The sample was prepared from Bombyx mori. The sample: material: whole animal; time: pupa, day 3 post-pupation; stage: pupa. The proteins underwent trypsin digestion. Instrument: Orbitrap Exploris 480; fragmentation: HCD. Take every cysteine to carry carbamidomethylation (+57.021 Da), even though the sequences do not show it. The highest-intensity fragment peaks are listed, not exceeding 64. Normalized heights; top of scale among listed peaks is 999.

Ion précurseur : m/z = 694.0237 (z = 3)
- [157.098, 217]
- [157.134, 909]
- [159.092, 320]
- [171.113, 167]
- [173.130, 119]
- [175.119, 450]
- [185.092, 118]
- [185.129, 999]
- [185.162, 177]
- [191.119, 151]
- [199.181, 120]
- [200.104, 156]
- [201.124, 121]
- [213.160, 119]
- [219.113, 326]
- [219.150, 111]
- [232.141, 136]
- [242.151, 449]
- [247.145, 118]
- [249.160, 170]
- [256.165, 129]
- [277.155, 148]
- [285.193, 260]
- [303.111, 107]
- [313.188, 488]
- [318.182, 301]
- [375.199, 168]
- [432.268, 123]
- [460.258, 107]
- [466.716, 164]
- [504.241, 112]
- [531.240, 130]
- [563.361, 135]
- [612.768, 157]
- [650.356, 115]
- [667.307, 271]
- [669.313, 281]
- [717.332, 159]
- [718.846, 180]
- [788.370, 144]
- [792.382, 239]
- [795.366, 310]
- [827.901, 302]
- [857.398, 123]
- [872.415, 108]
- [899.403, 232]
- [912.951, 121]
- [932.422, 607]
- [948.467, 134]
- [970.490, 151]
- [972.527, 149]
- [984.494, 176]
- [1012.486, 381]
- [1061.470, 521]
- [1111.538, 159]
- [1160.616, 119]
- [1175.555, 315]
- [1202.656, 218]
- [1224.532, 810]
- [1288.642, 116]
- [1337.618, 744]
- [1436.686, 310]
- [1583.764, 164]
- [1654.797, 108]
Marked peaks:
ion	m/z
a2	157.134
internal GI	171.113
y1	175.119
b2	185.129
internal AF-CO	191.119
internal AAG	200.104
internal VL	213.160
internal AF	219.113
internal FV-CO	219.150
internal AGI	242.151
internal FV	247.145
internal LY-CO	249.160
b3	256.165
internal LY	277.155
a4	285.193
b4	313.188
internal AFV	318.182
y3	375.199
y7²⁺	466.716
y4	504.241
y8²⁺	531.240
y9²⁺	612.768
y5	667.307
y10²⁺	669.313
y11²⁺	718.846
y12²⁺	792.382
y6	795.366
y13²⁺	827.901
y15²⁺	912.951
y7	932.422
y16²⁺	948.467
y8	1061.470
y9	1224.532
y10	1337.618
y11	1436.686
y12	1583.764
y13	1654.797
Sequence: IAAGIAFVLYEHQYEAER (confidence 0.99)
Bonds covered: 15 of 17 | Precursor neutral mass: 2079.049 Da